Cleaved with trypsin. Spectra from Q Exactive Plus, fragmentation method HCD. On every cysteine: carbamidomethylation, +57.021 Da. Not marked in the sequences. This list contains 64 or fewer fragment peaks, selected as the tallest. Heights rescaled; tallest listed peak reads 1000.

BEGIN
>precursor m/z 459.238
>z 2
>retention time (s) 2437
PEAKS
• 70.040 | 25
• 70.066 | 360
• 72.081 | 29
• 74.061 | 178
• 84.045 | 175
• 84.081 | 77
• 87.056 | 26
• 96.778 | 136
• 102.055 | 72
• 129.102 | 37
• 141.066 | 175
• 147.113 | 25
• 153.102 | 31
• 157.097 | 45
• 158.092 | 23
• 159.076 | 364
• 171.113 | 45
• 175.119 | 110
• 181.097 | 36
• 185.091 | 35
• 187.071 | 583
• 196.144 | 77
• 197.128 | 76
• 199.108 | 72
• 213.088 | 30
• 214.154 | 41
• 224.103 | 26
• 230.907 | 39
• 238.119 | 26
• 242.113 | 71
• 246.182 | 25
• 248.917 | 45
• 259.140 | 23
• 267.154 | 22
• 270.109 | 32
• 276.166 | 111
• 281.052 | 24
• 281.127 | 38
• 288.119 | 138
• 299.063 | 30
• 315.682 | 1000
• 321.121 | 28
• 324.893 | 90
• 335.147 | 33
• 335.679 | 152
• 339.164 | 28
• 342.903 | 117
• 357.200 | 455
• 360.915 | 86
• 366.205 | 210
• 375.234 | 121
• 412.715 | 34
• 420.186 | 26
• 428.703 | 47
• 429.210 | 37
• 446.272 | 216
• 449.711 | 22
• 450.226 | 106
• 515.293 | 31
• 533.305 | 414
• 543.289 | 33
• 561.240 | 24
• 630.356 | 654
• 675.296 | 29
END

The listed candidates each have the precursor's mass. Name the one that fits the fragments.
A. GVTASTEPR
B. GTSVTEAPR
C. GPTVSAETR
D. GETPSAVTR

Best fit: D
Matched b and y ions: 2 for A, 2 for B, 2 for C and 11 for D.

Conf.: 99%
Peak assignments:
| m/z | ion |
|---|---|
| 175.119 | y1 |
| 276.166 | y2 |
| 375.234 | y3 |
| 446.272 | y4 |
| 533.305 | y5 |
| 267.154 | y5^2+ |
| 630.356 | y6 |
| 315.682 | y6^2+ |
| 366.205 | y7^2+ |
| 187.071 | b2 |
| 288.119 | b3 |
| 158.092 | y1-NH3 |
| 259.140 | y2-NH3 |
| 515.293 | y5-H2O |
| 357.200 | y7-H2O^2+ |
| 270.109 | b3-H2O |
| 159.076 | a2 |
| 157.097 | internal-PS-CO |
| 171.113 | internal-AV |
| 181.097 | internal-TP-H2O |
| 185.091 | internal-PS |
| 199.108 | internal-TP |
| 70.066 | Imm-P |
| 72.081 | Imm-V |
| 74.061 | Imm-T |
| 84.045 | Imm-E-H2O |
| 102.055 | Imm-E |